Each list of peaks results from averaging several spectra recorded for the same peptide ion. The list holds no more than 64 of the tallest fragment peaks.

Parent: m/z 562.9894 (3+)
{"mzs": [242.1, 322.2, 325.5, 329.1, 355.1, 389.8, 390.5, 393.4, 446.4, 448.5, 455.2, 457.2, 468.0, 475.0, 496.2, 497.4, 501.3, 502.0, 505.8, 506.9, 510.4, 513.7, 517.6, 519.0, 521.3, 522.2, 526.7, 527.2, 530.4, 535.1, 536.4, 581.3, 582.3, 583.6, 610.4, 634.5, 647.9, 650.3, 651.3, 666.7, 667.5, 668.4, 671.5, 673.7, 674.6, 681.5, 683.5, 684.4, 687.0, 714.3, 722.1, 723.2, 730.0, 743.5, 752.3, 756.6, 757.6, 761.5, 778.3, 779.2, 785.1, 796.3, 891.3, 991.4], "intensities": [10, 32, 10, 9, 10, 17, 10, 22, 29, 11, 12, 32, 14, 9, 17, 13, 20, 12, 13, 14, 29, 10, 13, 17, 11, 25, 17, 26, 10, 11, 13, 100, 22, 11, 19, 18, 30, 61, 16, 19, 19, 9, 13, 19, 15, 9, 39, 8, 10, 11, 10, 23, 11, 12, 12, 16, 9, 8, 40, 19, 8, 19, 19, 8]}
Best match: LQLLLSQLQQEAFR - 99%
Mods: none | Share of listed intensity explained: 50% | Backbone bonds with an ion: 10 of 13 | Protein: Transcription factor pcr1 (pcr1, Q09926)
Fragment annotation: b5+ at 581.3, y5+ at 650.3, y6+ at 778.3, b12++ at 683.5, y2+ at 322.2, b11++ at 647.9, y8++ or b9-H2O++ at 510.4, y7++ or b8-H2O++ at 446.4, y4+ at 522.2, b5+ 13C at 582.3, y11++ at 666.7, y6+ 13C at 779.2, y7+ at 891.3, y10++ at 610.4, b7+ at 796.3, y6++ or b7-H2O++ at 389.8, y5+ 13C at 651.3, b8++ at 455.2, b10++ at 583.6, b2+ at 242.1, b3+ at 355.1

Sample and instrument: Species sampled: Schizosaccharomyces pombe. MS2 fragmentation method: CID. Fragment tolerance: 0.5 m/z.